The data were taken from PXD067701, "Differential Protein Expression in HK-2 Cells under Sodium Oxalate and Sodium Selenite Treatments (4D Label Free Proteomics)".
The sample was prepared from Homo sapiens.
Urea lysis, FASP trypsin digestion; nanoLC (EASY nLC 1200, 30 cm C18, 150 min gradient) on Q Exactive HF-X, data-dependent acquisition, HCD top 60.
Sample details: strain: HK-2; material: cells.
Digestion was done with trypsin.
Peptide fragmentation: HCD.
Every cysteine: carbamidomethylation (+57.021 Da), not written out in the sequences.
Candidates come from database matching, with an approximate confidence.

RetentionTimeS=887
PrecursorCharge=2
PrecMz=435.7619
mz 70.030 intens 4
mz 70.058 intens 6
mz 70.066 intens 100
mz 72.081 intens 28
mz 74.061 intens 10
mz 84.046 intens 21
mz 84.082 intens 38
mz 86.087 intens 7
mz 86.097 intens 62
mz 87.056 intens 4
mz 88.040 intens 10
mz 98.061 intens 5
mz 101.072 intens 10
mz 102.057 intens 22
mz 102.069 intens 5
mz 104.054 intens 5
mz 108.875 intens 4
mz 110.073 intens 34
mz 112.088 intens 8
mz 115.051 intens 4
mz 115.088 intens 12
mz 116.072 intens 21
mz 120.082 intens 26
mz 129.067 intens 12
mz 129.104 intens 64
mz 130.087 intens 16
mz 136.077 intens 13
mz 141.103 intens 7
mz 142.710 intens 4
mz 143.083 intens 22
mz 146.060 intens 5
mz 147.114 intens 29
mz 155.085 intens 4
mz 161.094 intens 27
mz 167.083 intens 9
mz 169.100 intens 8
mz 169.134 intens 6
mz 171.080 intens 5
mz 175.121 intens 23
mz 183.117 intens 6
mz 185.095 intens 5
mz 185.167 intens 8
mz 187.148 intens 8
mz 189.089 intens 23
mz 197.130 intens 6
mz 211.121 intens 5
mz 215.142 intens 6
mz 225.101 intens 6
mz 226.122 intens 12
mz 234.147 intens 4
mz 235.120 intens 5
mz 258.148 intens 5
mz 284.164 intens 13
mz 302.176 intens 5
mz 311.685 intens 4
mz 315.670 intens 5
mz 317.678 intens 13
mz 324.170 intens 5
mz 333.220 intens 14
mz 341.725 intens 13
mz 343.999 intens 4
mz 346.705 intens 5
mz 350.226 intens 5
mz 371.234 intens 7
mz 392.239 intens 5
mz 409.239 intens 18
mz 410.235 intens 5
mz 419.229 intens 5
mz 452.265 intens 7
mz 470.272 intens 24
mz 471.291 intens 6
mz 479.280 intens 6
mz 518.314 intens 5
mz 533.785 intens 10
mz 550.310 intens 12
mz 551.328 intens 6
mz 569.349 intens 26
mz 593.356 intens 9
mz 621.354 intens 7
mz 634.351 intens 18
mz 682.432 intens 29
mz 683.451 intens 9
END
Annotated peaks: 72.081: imm. V | 74.061: imm. T | 84.082: imm. K-NH3 | 86.097: imm. L/I | 110.073: imm. H | 129.104: y1-H2O | 130.087: y1-NH3 | 147.114: y1 | 161.094: a2 | 171.080: b2-H2O | 189.089: b2 | 284.164: b3-H2O | 302.176: b3 | 324.170: internal-VHS | 333.220: y3 | 341.725: y6(2+) | 392.239: y7(2+) | 452.265: y4-H2O | 470.272: y4 | 551.328: y5-H2O | 569.349: y5 | 682.432: y6
Best candidate: STLVHSVK 0.99
Modified residues: none
Calculated mass: 869.4971 Da
Mass error: +14.0 ppm
Bonds covered: 6 of 7
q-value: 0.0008
Protein: Bcl-2-associated transcription factor 1 (BCLAF1, Q9NYF8)
Position in protein: 573-580
Taxon: Homo sapiens
Precursor neutral mass: 869.509 Da
Order not fixed by the main ion series: S6-V7